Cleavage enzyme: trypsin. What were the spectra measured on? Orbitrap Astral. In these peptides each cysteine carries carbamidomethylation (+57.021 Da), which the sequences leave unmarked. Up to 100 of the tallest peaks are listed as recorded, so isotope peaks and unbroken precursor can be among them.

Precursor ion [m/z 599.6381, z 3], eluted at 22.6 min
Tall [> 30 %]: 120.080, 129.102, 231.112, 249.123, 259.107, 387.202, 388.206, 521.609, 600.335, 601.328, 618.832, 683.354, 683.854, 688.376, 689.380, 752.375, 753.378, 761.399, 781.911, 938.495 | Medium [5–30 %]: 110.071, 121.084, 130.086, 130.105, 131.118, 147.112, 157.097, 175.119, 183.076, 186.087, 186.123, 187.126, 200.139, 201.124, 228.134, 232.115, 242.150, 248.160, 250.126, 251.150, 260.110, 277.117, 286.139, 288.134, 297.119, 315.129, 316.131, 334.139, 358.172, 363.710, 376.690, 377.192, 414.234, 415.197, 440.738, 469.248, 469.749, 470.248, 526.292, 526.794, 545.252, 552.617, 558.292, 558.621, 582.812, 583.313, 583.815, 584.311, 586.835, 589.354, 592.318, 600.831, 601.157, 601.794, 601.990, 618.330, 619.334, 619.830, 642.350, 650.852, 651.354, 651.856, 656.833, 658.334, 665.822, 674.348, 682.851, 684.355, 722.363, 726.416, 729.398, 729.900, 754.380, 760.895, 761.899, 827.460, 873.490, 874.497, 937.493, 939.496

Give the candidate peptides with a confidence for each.
EFGVEANIGKPM(ox)VAYR (almost certain, 99%)

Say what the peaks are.
immonium F = 120.080; immonium F M+1 = 121.084; y1 = 175.119; a2 = 249.123; a2 M+1 = 250.126; b2-H2O = 259.107; b2-H2O M+1 = 260.110; b2 = 277.117; internal-GVE = 286.139; internal-EAN-H2O = 297.119; internal-EAN = 315.129; b3-H2O = 316.131; b3 = 334.139; y6(2+) = 376.690; b4-H2O = 415.197; y7(2+) = 440.738; y8(2+) = 469.248; y8(2+) M+1 = 469.749; y8(2+) M+2 = 470.248; y10(2+) = 582.812; y10(2+) M+1 = 583.313; y10(2+) M+2 = 583.815; y10(2+) M+3 = 584.311; y11(2+) = 618.330; y12-CH4SO(2+) = 650.852; y12-CH4SO(2+) M+1 = 651.354; y12-CH4SO(2+) M+2 = 651.856; y12(2+) = 682.851; y6-CH4SO = 688.376; y6-CH4SO M+1 = 689.380; y6 = 752.375; y6 M+1 = 753.378; y6 M+2 = 754.380; y14(2+) = 760.895; y8-CH4SO = 873.490; y8-CH4SO M+1 = 874.497; y8 = 937.493